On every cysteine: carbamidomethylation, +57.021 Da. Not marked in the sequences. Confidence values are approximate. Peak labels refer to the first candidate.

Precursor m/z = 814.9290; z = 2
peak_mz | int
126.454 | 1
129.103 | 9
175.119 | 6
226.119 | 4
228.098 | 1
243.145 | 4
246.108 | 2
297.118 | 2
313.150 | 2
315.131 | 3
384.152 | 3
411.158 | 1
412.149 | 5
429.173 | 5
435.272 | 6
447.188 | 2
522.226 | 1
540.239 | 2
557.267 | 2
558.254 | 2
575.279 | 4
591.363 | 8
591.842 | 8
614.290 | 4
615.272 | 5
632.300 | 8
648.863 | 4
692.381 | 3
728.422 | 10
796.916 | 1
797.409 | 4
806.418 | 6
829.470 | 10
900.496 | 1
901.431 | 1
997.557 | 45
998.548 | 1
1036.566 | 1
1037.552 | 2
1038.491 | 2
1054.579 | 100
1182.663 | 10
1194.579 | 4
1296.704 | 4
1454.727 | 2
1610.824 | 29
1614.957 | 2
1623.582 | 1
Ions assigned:
| m/z | ion |
|---|---|
| 175.119 | y1 +R |
| 435.272 | y3 +FL |
| 591.363 | y5 +GV |
| 728.422 | y6 +H |
| 829.470 | y7 +T |
| 900.496 | y8 +A |
| 997.557 | y9 +P |
| 1054.579 | y10 +G |
| 1182.663 | y11 +K |
| 591.842 | y11^2+ |
| 1296.704 | y12 +N |
| 648.863 | y12^2+ |
| 692.381 | y13^2+ +S |
| 246.108 | b3 +SGT |
| 447.188 | b5 +SN |
| 575.279 | b6 +K |
| 632.300 | b7 +G |
| 901.431 | b10 +PAT |
| 1038.491 | b11 +H |
| 1194.579 | b13 +GV |
| 1454.727 | b15 +FL |
| 1036.566 | y10-H2O |
| 1037.552 | y10-NH3 |
| 228.098 | b3-H2O |
| 315.131 | b4-H2O |
| 429.173 | b5-H2O |
| 557.267 | b6-H2O |
| 558.254 | b6-NH3 |
| 614.290 | b7-H2O |
| 615.272 | b7-NH3 |
| 806.418 | parent-NH3^2+ |
| 226.119 | int GPA |
| 243.145 | int NK |
Sequence: SGTSNKGPATHGVFLR
Confidence in the match: firm
Monoisotopic mass: 1627.8431 Da; Precursor mass error: +0.2 ppm; Bond coverage: 11 of 15; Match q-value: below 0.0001; Source protein: alpha-glucosidase (SMACR_08660, A0A8S8ZKC9); Precursor neutral mass: 1627.843 Da

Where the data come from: Organism(s): Sordaria macrospora. The enzyme used for digestion was trypsin.